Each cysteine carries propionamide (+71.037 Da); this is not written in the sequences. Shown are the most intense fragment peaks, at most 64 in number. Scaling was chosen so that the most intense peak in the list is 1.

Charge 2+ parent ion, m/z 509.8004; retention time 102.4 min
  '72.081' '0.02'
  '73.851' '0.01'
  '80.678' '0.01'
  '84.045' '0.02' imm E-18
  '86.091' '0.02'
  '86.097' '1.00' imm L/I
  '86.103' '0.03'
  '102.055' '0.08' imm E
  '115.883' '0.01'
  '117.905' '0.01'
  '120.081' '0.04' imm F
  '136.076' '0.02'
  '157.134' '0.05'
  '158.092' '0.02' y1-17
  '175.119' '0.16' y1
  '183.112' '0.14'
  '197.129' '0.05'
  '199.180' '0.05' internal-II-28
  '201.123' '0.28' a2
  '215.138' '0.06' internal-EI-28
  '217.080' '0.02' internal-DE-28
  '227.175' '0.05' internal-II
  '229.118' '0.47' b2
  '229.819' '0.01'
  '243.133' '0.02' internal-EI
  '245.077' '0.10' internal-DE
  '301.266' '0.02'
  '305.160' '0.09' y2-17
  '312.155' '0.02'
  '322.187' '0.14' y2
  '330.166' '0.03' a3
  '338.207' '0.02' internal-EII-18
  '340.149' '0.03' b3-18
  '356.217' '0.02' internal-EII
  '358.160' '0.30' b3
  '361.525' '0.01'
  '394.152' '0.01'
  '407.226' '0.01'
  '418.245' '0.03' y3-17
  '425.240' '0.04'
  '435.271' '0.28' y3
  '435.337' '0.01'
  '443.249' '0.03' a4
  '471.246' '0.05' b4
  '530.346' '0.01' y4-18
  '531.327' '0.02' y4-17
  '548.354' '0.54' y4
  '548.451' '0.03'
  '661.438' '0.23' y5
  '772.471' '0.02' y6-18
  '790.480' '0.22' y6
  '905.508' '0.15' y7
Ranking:
1. LDEIIIFR, probability 0.99
Modifications: none
Formula: C48H79N11O13
Precursor error: +0.4 ppm
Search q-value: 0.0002
From protein: Clp protease ATP binding subunit (clpC, A0A891ZQP2)
Position in protein: 714-721
Residues whose order the peaks leave open: none

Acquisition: The study isolates and characterises a virophage (PgVV-14T) that co-infects the alga Phaeocystis globosa together with the giant virus PgV-14T. Proteomics was done on purified viral particles, a virophage-only lysate, and infected versus control cells at early, middle and late infection (4, 6 and 8 h). Conditions of this sample: method: Q Exactive HF. Proteins were cut into peptides with trypsin. The method of fragmentation was HCD.